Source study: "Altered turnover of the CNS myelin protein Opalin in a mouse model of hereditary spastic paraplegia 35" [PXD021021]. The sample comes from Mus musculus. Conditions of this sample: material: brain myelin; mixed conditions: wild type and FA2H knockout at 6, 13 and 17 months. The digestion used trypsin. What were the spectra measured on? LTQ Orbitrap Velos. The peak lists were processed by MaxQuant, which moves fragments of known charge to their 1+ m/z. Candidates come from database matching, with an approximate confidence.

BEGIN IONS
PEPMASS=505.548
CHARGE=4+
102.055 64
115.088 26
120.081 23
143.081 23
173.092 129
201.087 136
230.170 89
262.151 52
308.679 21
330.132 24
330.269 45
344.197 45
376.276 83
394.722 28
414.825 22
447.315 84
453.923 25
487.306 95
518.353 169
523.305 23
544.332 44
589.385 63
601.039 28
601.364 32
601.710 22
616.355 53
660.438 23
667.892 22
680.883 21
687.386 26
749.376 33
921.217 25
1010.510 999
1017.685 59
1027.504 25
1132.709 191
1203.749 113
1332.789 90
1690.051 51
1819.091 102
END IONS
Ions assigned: {"y1": 376.276, "y2": 447.315, "y3": 518.353, "y4": 589.385, "y6": 1017.685, "y7": 1132.709, "y8": 1203.749, "y9": 1332.789, "y10": 1690.051, "y11": 1819.091, "b2": 201.087, "b3": 330.132, "b4": 687.386, "b4^2": 344.197, "b8^3": 453.923, "a2": 173.092, "AA-28 internal": 115.088, "AA internal": 143.081, "EK[TMT6plex] internal": 487.306, "ADK[TMT6plex] internal": 544.332, "EEK[TMT6plex] internal": 616.355, "immonium E": 102.055, "whole tag": 230.170}
Putative IDs:
#1 AEEK[TMT6plex]EADK[TMT6plex]AAAAK[TMT6plex] [0.99]
Modified residues: a TMT 6/10/11-plex tag on K4, a TMT 6/10/11-plex tag on K8 and a TMT 6/10/11-plex tag on K13; Formula: C79[13C]12H154N19[15N]3O28; Calculated monoisotopic mass: 2018.1617 Da; Intensity explained: 55%; Bonds covered: 11 of 12; Protein match: Brain acid soluble protein 1 (Basp1, Q91XV3)